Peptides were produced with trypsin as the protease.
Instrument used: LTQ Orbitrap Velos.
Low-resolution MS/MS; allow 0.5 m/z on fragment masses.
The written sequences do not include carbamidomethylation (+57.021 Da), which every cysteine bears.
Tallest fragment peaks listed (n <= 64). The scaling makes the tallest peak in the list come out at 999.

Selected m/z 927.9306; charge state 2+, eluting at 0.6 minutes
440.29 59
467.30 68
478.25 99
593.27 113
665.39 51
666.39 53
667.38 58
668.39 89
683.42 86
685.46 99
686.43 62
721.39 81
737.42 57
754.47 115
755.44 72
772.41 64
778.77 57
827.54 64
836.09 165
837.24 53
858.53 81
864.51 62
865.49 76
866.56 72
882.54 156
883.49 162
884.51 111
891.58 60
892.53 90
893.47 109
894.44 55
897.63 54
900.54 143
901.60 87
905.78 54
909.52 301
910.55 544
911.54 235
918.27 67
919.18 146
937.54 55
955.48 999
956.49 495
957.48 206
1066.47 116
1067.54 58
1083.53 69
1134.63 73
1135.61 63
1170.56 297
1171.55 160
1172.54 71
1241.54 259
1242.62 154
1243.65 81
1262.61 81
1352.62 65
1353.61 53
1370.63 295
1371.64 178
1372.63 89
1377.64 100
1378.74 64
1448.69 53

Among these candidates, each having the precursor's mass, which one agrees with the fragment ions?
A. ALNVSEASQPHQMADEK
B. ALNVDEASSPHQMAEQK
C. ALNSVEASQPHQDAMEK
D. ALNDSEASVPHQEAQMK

(C)
b and y ions with a match: 17 for A, 3 for B, 19 for C and 6 for D.

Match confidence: confident, 99%
Assigned peaks:
955.48  y8
956.49  y8 iso1
1170.56  y10
1370.63  y12
1241.54  y11
1371.64  y12 iso1
836.09  y15++
883.49  b9-NH3
1171.55  y10 iso1
882.54  b9-H2O
1242.62  y11 iso1
919.18  precursor-H2O++
900.54  b9
1066.47  y9-NH3
754.47  b8-H2O
593.27  y5
884.51  b9-NH3 iso1
1377.64  b13
685.46  b7
478.25  y4
892.53  y16++
668.39  b7-NH3
901.60  b9 iso1
1262.61  b12
721.39  y6
858.53  y7
1134.63  b11
1083.53  y9
467.30  b5-H2O
1352.62  y12-H2O
772.41  b8
1378.74  b13 iso1
1135.61  b11 iso1
1067.54  y9-NH3 iso1
667.38  b7-H2O
937.54  y8-H2O
1448.69  b14